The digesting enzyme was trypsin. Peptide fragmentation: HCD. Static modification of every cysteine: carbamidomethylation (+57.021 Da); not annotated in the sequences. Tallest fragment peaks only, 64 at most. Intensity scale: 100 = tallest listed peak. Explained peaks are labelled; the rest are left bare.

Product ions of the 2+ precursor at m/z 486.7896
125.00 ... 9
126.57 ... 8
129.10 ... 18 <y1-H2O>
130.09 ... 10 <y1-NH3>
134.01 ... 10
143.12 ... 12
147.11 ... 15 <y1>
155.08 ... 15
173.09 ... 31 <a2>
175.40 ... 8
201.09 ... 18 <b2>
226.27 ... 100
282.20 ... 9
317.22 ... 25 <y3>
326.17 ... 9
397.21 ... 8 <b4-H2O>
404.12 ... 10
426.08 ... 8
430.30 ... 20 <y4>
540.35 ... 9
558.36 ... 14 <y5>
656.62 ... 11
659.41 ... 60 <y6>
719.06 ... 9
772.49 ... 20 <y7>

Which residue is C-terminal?
Lysine (K).

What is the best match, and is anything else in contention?
EALTQLGLK
Confidence in the match: firm
Other possibilities: none close

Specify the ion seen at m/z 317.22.
m/z 317.22 is labelled y3, which refers to the last 3 residues (GLK), charge 1+.